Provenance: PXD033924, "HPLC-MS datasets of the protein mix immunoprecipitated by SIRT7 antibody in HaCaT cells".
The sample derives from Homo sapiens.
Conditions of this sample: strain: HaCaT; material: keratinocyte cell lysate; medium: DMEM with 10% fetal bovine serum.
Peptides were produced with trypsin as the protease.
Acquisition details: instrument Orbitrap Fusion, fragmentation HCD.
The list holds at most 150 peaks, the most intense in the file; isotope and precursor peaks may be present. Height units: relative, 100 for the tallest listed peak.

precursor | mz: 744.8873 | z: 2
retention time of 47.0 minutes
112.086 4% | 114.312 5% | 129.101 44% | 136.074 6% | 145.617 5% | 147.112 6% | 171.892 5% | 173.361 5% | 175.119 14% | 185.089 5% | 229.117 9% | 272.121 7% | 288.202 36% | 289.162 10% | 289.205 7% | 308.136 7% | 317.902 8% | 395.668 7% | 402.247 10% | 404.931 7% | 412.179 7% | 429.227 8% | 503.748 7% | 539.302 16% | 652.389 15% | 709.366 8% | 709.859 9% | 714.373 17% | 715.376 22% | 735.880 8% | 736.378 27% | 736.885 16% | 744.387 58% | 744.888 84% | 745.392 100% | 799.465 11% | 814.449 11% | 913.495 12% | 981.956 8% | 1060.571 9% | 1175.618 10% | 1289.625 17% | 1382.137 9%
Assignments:
112.086,immonium R-NH3
175.119,y_1
289.162,y_2
402.247,y_3
412.179,b_4-NH3
539.302,y_4
652.389,y_5
709.366,y_11(2+)
735.880,p-H2O(2+)
736.378,p-NH3(2+)
736.885,p-NH3(2+)+i
744.888,p(2+)
745.392,p(2+)+i
799.465,y_6
913.495,y_7
1060.571,y_8
1289.625,y_10
Proposed peptide: AKDNFNFLHLNR
Estimated confidence: 99%
Molecular formula: C67H101N21O18; Theoretical neutral mass: 1487.7633 Da; Precursor mass error: -2.2 ppm; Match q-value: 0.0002; Protein match: ATPase family AAA domain-containing protein 2 (ATAD2, Q6PL18); Location: 771-782; Organism: Homo sapiens; Order taken from the database: D3-N4